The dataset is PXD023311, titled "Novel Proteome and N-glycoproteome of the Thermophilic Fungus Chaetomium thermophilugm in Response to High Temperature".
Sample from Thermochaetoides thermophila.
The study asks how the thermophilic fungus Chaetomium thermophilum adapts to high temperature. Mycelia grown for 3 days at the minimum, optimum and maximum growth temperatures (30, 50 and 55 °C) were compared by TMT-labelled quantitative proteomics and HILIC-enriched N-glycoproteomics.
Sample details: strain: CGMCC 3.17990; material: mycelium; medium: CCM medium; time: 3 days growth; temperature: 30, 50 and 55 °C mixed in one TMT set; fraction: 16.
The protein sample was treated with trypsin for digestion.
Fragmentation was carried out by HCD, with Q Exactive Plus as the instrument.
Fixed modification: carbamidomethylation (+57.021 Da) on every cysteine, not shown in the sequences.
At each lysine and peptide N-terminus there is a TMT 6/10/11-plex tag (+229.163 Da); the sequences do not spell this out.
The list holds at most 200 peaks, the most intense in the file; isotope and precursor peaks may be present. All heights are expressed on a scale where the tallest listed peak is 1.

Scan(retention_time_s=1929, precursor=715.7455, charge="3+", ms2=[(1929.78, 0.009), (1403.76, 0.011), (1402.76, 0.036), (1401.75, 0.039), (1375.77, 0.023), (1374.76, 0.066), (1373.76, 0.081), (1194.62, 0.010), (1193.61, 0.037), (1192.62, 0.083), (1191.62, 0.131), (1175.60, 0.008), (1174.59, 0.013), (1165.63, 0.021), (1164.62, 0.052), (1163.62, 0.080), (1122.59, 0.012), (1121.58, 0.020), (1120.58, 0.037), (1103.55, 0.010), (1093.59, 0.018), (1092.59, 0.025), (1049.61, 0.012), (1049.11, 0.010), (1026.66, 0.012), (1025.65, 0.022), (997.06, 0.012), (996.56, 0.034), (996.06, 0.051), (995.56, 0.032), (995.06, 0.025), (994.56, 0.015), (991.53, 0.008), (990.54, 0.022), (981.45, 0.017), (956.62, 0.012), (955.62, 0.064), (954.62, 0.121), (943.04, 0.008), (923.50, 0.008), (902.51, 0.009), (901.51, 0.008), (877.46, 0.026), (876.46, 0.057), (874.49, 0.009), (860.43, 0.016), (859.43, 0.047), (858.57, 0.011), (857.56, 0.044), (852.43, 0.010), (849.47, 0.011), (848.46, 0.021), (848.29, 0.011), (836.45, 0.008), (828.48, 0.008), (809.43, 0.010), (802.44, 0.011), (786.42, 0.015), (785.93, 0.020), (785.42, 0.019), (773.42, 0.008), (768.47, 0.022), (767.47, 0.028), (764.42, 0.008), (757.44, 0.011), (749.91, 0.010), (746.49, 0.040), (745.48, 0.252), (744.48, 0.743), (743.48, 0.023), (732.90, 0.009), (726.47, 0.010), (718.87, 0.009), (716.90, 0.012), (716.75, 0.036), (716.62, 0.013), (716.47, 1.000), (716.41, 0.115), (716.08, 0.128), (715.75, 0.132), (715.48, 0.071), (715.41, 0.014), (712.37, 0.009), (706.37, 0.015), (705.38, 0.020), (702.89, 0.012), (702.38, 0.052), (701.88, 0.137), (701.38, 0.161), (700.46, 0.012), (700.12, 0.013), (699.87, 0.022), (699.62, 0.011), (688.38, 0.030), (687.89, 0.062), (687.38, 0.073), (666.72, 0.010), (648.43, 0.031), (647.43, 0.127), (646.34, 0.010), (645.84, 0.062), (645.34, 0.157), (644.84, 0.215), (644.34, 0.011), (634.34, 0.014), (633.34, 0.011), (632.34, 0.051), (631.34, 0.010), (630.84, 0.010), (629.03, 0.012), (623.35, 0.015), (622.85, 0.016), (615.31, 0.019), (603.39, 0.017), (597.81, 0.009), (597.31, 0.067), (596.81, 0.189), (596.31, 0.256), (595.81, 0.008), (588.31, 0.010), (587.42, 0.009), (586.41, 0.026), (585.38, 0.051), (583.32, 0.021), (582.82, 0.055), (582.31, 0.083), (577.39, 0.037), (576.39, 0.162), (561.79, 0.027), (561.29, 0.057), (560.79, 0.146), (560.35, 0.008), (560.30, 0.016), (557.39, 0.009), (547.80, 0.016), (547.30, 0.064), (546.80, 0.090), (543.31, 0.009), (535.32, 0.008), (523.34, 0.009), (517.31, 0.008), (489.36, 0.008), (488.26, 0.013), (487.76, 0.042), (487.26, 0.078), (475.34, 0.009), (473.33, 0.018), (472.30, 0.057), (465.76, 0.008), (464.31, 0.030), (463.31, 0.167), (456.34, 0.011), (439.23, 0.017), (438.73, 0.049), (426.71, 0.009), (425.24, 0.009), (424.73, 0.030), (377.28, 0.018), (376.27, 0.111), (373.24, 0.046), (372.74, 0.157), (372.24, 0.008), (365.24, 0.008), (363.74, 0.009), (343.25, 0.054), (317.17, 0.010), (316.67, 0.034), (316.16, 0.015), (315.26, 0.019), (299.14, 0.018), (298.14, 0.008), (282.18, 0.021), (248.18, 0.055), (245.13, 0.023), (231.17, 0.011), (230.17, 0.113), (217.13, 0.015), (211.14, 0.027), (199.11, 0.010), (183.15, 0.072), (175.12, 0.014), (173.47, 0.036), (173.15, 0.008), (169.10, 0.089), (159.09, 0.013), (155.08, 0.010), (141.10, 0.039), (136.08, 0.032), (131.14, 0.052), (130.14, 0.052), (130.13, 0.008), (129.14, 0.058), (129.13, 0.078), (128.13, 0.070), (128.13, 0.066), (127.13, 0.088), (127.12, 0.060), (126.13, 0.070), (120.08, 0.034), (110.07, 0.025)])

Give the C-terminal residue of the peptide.
That is lysine (K).

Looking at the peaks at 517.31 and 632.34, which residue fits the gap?
Spacing 115.03 -> aspartate (D), residue mass 115.03.

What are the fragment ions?
y(1)	376.27
y(2)	463.31
y(3)	576.39
y(4)	647.43
y(5)	744.48
y(5)++	372.74
y(6)	857.56
y(7)	954.62
y(8)	1025.65
b(2)	517.31
b(3)	632.34
b(3)++	316.67
b(5)	876.46
b(5)++	438.73
b(6)++	487.26
b(7)	1120.58
b(7)++	560.79
b(8)	1191.62
b(8)++	596.31
b(9)++	644.84
b(10)	1401.75
b(10)++	701.38
b(11)++	749.91
b(12)++	785.42
y(5)-H2O	726.47
y(5)-H2O++	363.74
b(3)-NH3	615.31
b(4)-NH3	712.37
b(5)-NH3	859.43
b(7)-NH3	1103.55
b(8)-NH3	1174.59
a(5)	848.46
a(7)	1092.59
a(8)	1163.62
a(10)	1373.76
prec+++	715.75
internal AP-CO	141.10
internal AP	169.10
internal PI-CO	183.15
internal PI	211.14
internal PF-CO	217.13
internal PF	245.13
internal API	282.18
internal PFA	316.16
immonium F	120.08
tag ion	230.17
tag reporter	126.13
tag reporter	127.12
tag reporter	127.13
tag reporter	128.13
tag reporter	128.13
tag reporter	129.13
tag reporter	129.14
tag reporter	130.13
tag reporter	130.14
tag reporter	131.14
tag ion isotope	231.17
b(3)++ isotope	317.17
y(5)++ isotope	373.24
y(1) isotope	377.28
b(5)++ isotope	439.23
y(2) isotope	464.31
b(6)++ isotope	487.76
b(6)++ 2nd isotope	488.26
b(7)++ isotope	561.29
b(7)++ 2nd isotope	561.79
y(3) isotope	577.39
b(8)++ isotope	596.81
b(8)++ 2nd isotope	597.31
b(8)++ 3rd isotope	597.81
b(3) isotope	633.34
b(9)++ isotope	645.34
b(9)++ 2nd isotope	645.84
b(9)++ 3rd isotope	646.34
y(4) isotope	648.43
b(10)++ isotope	701.88
b(10)++ 2nd isotope	702.38
b(10)++ 3rd isotope	702.89
prec+++ isotope	716.08
prec+++ 2nd isotope	716.41
prec+++ 3rd isotope	716.75
y(5) isotope	745.48
y(5) 2nd isotope	746.49
a(5) isotope	849.47
y(6) isotope	858.57
b(5)-NH3 isotope	860.43
b(5) isotope	877.46
y(7) isotope	955.62
y(7) 2nd isotope	956.62
y(8) isotope	1026.66
a(7) isotope	1093.59
b(7) isotope	1121.58
b(7) 2nd isotope	1122.59
a(8) isotope	1164.62
a(8) 2nd isotope	1165.63
b(8)-NH3 isotope	1175.60
b(8) isotope	1192.62
b(8) 2nd isotope	1193.61
b(8) 3rd isotope	1194.62
a(10) isotope	1374.76
a(10) 2nd isotope	1375.77
b(10) isotope	1402.76
b(10) 2nd isotope	1403.76

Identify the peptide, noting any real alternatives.
MRDPFPFAPIPALSK 99%